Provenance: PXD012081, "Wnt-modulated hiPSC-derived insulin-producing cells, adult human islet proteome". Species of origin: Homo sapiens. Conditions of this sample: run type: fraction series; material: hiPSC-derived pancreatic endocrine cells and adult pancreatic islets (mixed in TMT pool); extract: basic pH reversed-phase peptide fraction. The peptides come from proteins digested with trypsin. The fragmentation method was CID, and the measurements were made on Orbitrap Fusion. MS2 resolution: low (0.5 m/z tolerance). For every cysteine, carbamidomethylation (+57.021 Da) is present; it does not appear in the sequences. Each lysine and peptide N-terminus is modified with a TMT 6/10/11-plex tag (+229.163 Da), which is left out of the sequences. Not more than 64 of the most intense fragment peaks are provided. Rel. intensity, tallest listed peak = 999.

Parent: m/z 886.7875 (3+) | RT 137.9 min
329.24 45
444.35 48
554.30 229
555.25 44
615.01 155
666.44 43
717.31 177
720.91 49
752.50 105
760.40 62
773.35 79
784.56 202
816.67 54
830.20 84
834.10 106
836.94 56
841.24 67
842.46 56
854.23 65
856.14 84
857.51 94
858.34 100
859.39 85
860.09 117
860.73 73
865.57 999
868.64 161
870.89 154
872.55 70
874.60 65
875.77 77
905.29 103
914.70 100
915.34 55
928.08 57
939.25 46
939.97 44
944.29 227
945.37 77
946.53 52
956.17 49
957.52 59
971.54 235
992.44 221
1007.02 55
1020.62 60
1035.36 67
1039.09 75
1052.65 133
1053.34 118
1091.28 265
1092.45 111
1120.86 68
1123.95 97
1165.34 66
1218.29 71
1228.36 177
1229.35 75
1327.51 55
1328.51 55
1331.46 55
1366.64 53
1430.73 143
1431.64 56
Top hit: QM(ox)ETGLSPEIVHFNLYPQPGR, probability 0.99
Modifications: oxidation on M2; Formula: C116[13C]4H185N30[15N]O35S; Calculated mass: 2657.3475 Da; Precursor mass error: -2.6 ppm; Bonds covered: 11 of 20; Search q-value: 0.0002; From protein: Endoplasmic reticulum mannosyl-oligosaccharide 1,2-alpha-mannosidase (MAN1B1, Q9UKM7); Location: 562-582; Measured neutral mass: 2657.341 Da
Marked peaks:
- y3, 329.24
- y5, 554.30
- y5 iso1, 555.25
- y10++, 615.01
- b10++, 666.44
- y6, 717.31
- y12++, 720.91
- b12++, 784.56
- y7, 830.20
- y14++, 834.10
- b13++, 858.34
- y15-H2O++, 868.64
- b6, 905.29
- b14++, 914.70
- y8, 944.29
- y8 iso1, 945.37
- b15++, 971.54
- b7, 992.44
- b16++, 1053.34
- y9, 1091.28
- y9 iso1, 1092.45
- b9, 1218.29
- y10, 1228.36
- y10 iso1, 1229.35
- y11, 1327.51
- y11 iso1, 1328.51
- b10, 1331.46
- b11, 1430.73
- b11 iso1, 1431.64